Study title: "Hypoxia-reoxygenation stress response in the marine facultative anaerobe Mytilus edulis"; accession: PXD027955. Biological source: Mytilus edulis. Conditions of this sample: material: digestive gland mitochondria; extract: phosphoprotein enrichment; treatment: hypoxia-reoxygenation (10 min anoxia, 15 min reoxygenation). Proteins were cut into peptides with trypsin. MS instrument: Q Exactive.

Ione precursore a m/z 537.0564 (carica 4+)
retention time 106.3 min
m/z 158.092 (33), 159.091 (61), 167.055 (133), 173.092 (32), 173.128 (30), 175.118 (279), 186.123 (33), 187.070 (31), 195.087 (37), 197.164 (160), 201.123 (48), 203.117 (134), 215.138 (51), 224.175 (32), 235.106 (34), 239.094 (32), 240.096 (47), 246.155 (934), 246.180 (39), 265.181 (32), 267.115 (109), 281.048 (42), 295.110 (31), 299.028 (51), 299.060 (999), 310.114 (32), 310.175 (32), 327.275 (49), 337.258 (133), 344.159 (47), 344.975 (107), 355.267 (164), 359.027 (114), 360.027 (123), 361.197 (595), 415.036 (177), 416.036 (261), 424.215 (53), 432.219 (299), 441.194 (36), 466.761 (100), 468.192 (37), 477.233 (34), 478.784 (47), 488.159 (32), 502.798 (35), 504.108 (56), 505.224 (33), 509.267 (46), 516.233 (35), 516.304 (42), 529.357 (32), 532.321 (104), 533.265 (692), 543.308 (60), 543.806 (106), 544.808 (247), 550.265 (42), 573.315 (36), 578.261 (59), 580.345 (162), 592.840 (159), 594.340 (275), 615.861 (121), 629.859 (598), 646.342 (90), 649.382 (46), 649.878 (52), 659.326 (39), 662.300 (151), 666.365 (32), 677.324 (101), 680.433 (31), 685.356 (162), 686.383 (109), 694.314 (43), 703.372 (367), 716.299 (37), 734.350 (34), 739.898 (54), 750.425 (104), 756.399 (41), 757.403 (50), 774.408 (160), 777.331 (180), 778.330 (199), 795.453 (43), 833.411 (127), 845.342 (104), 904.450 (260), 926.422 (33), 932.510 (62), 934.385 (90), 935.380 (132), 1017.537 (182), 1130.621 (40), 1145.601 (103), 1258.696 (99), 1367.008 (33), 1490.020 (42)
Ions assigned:
175.118	y1
246.155	y2
432.219	y4
533.265	y5
646.342	y6
703.372	y7
774.408	y8
355.267	b3
680.433	b6
795.453	b7
932.510	b8
466.761	b8^2+
544.808	b10^2+
594.340	b11^2+
1258.696	b12
629.859	b12^2+
750.425	b15^2+
158.092	y1-NH3
344.159	y3-NH3
516.233	y5-NH3
685.356	y7-H2O
756.399	y8-H2O
224.175	b2-H2O
337.258	b3-H2O
327.275	a3
173.092	TA internal
187.070	AD internal
215.138	LT internal
441.194	PIDD internal
677.324	PIDDHV internal
Top hit: KILPIDDHVGVAIAGLTADAR (firm)
Formula: C95H161N27O29
Calculated mass: 2144.1954 Da
Explained intensity: 43%
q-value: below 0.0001
Neutral mass: 2144.196 Da